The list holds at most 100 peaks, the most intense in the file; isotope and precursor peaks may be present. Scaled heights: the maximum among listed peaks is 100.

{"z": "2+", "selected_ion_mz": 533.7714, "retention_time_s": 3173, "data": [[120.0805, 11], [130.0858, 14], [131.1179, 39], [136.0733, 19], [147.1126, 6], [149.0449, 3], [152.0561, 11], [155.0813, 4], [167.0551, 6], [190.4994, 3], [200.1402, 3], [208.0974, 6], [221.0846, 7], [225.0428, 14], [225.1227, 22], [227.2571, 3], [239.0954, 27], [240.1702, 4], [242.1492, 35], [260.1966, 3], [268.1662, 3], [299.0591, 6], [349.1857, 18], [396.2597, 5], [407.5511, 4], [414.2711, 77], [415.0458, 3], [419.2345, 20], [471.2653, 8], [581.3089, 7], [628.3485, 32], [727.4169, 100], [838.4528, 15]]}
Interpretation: LQVT(ph)MPGIK (secure, 99%)
Mods: phosphorylation on T4
Chemical formula: C44H80N11O15PS
Calculated monoisotopic mass: 1065.5294 Da
Intensity explained: 56%
Backbone bonds with an ion: 4 of 8
Source protein: Neuroblast differentiation-associated protein AHNAK (AHNAK, Q09666)
Taxon: Homo sapiens
Stretches of unproven order: L1-Q2, V3-M5, P6-G7
Peak annotations: 727.4169 y7-H3PO4, 414.2711 y4, 242.1492 b2, 628.3485 y6-H3PO4, 225.1227 b2-NH3, 130.0858 y1-NH3, 147.1126 y1, 396.2597 y4-H2O, 155.0813 internal PG, 268.1662 internal PGI, 260.1966 y2

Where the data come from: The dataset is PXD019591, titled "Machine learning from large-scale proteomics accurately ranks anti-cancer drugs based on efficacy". The origin of the sample is Homo sapiens. Sample conditions: material: cancer cell line. Digestion enzyme: trypsin. MS used: Q Exactive Plus.